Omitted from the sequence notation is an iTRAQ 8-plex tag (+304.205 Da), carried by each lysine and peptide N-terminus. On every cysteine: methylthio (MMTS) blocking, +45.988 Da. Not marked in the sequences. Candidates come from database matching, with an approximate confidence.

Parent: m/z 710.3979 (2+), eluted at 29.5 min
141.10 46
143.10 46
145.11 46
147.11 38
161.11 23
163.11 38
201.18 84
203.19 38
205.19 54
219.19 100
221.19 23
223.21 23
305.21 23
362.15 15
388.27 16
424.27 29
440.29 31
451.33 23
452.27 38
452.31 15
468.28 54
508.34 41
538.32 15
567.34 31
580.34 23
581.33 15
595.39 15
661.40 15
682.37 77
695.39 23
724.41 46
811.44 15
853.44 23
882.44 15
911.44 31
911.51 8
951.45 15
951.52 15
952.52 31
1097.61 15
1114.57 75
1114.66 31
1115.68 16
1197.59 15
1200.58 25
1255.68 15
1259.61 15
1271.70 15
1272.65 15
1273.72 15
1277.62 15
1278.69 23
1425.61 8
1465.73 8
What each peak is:
tag ion: 305.21
b(1): 468.28
b(2): 567.34
b(3): 682.37
y(5): 853.44
b(5): 882.44
b(6)-H2O: 951.45
y(6): 952.52
Suggested sequence: YVDEASK
Match confidence: good, 90%
Next best: n/a
Mods: only the fixed ones | Elemental formula: C49[13C]14H102N14[15N]2O20 | Theoretical neutral mass: 1418.7867 Da | Mass error: -3.8 ppm | Matched intensity: 17% | Bonds covered: 4 of 6 | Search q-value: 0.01 | Protein's organism: Homo sapiens | Neutral mass: 1418.781 Da | Order not shown by the fragments: E4-A5, S6-K7

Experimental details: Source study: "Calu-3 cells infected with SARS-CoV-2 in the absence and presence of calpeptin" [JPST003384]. The sample was prepared from Homo sapiens. Recorded for this sample: strain: Calu-3; material: cells. The enzyme used for digestion was trypsin. The experiment used TripleTOF 5600 as its mass spectrometer.